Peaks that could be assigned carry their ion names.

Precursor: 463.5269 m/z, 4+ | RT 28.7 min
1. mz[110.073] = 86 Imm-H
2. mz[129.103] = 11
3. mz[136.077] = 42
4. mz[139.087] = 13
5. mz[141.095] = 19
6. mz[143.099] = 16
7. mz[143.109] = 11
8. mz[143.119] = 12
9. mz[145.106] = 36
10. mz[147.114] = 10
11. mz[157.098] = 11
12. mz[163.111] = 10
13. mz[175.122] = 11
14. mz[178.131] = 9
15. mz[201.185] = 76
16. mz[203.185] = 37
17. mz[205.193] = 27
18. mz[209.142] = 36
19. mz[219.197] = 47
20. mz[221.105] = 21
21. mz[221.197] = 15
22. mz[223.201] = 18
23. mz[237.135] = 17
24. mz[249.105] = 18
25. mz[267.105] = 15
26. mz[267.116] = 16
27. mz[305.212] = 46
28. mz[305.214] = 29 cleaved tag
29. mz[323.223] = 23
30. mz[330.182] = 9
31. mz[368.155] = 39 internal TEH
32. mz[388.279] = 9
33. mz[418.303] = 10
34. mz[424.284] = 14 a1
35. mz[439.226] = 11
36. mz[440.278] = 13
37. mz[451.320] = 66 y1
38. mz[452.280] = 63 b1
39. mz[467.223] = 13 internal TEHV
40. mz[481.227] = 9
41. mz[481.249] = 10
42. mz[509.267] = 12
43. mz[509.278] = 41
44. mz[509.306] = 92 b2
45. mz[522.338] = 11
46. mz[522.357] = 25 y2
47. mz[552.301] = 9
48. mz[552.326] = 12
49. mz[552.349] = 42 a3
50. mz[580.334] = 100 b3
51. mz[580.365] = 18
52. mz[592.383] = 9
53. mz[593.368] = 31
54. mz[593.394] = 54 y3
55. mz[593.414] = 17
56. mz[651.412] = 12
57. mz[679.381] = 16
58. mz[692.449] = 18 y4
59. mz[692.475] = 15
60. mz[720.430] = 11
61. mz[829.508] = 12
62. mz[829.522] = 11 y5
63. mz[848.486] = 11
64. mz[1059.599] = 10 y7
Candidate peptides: {"[+304.2054]-FGAVLTEHVAAK[+304.2054]": "confident"}
Modifications: an iTRAQ 8-plex tag on the N-terminus and an iTRAQ 8-plex tag on K12; Precursor mass error: -4.9 ppm; Intensity explained: 42%; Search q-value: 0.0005; Taxon: Felis catus; Neutral mass: 1850.078 Da; Order not shown by the fragments: V4-L5, T6-E7

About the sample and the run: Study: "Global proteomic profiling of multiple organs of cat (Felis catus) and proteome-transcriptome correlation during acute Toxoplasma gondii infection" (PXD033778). The sample under study is from Felis catus. Conditions of this sample: time: 7 days post-infection. Protease used: trypsin. The instrument was TripleTOF 5600.